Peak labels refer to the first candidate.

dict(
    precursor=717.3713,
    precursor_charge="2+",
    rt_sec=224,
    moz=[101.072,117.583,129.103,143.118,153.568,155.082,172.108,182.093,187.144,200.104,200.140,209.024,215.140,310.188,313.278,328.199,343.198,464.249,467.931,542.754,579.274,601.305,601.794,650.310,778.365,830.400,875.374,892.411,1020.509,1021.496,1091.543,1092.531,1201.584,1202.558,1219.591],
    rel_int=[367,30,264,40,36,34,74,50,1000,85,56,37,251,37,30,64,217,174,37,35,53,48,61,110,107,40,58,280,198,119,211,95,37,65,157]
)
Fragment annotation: 101.072 imm. Q, 172.108 int(QA-CO), 187.144 a2, 200.104 int(QA), 200.140 int(AK), 215.140 b2, 328.199 int(QAK), 343.198 b3, 464.249 y4, 579.274 y5, 601.305 y11-H2O++, 601.794 y11-NH3++, 650.310 y6, 778.365 y7, 875.374 y8-NH3, 892.411 y8, 1020.509 y9, 1091.543 y10, 1201.584 y11-H2O, 1219.591 y11
Candidate: TIQAKNQADRSTT
Posterior probability: 99%
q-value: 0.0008 | Observed mass: 1432.728 Da | Residues whose order the peaks leave open: T1-I2, R10-T13

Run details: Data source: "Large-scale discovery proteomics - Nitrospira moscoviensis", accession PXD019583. This sample is of Nitrospira moscoviensis origin. Conditions of this sample: strain: M-1; genome: NZ_CP011801.1; material: cells; medium: NOB mineral salts medium with nitrite; setting: membrane bioreactor, steady state; extract: membrane protein fraction (DDM solubilised). The peptides come from proteins digested with chymotrypsin. Spectrometer: Q Exactive.